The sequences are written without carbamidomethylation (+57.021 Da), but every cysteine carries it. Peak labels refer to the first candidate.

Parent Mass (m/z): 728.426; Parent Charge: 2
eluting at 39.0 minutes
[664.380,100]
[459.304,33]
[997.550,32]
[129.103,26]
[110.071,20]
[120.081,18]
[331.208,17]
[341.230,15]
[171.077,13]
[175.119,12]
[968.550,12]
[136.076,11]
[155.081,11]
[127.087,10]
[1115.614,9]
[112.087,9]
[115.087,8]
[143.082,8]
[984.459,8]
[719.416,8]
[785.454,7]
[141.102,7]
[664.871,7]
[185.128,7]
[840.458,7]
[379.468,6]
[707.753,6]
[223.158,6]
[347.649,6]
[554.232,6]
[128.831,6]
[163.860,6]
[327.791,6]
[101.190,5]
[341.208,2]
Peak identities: 459.30 (y4) | 968.55 (y9) | 1115.61 (y10) | 185.13 (b2) | 341.23 (b3) | 997.55 (b9) | 129.10 (y1-H2O) | 719.42 (precursor-H2O²⁺) | 112.09 (immonium R-NH3) | 120.08 (immonium F)
Interpretation: ALRFPSLPDGVRK - 0.90
Modifications: none
Elemental formula: C66H110N20O17
Intensity explained: 36%
From protein: Collagen type XI alpha 2 chain (Col11a2, A0ABK0M6S3)
Residues the ladder does not order: A1-L2, P5-D9, G10-K13

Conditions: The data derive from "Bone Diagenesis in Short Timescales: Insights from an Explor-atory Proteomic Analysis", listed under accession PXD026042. Sample: Rattus rattus. Experimental condition: material: limb bone; extract: acid-insoluble guanidine hydrochloride extract. Enzyme: trypsin. The measurements were made on Q Exactive HF.